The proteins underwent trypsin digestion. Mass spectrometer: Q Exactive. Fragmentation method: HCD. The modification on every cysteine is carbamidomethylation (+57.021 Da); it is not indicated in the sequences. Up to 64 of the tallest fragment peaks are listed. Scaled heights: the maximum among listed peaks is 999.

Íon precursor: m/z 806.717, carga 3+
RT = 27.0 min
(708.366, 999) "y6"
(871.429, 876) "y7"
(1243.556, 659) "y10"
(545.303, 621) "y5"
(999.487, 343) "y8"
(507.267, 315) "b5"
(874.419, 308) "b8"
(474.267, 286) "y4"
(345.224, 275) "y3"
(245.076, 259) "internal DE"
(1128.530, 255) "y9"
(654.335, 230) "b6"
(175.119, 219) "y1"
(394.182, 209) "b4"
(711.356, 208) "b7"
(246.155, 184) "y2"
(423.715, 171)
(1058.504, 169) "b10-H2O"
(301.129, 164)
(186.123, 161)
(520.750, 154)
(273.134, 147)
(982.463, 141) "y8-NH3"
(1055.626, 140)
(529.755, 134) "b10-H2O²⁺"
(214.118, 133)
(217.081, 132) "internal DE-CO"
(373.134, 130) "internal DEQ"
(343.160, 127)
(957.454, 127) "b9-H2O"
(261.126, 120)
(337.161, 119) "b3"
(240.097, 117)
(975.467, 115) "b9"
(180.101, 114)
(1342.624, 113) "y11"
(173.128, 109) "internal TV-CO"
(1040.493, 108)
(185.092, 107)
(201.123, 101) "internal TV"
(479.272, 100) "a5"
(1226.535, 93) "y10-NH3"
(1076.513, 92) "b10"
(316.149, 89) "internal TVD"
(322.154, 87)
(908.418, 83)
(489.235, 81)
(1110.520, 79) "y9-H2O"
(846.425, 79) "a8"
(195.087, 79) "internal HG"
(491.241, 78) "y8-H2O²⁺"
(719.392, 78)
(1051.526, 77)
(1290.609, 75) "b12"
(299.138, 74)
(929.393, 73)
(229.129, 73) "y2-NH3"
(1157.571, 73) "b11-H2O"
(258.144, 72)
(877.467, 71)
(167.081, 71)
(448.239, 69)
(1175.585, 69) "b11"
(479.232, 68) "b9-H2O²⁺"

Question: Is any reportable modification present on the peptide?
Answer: No, none to report.

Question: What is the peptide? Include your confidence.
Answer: AQHGIFGYTTVDEQYYAEVAR
Confidence: 99%
Could also be: -

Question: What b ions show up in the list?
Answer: b3, b4, b5, b6, b7, b8, b9, b10, b11 and b12.

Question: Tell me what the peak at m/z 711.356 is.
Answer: The peak at m/z 711.356 is assigned to b7, which represents the first 7 residues (AQHGIFG), charge 1+.

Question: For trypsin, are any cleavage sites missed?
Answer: No.

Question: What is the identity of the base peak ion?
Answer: That peak, m/z 708.366, is y6: the last 6 residues (YAEVAR), charge 1+.